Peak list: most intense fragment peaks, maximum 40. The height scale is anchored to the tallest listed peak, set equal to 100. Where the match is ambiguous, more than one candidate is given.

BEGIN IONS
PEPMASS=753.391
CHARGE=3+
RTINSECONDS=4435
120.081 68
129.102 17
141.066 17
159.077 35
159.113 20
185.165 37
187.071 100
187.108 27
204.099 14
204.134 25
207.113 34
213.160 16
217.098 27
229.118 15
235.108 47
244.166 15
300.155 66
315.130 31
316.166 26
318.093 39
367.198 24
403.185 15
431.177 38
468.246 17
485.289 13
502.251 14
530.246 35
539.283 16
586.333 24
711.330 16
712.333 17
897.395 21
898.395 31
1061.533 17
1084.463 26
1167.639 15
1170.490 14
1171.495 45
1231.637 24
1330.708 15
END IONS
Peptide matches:
* GELVSDDLVVGIIDEAM(ox)NKPK (0.90)
Molecular formula: C97H164N24O35S
Bonds covered: 6 of 20
Precursor neutral mass: 2257.151 Da
Annotated peaks:
187.071,b2
300.155,b3
318.093,SDD internal
431.177,SDDL internal
159.077,a2
1231.637,y11
1061.533,y9
129.102,y1-H2O
468.246,b5-H2O
244.166,y2
1330.708,y12
1167.639,y11-CH4SO

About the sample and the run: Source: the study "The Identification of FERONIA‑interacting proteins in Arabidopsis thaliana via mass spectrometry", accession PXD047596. Organism: Arabidopsis thaliana. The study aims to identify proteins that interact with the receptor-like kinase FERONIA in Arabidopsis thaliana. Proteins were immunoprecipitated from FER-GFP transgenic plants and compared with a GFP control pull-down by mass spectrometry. For digestion, trypsin was used. The fragmentation method was HCD, and the measurements were made on Q Exactive HF-X.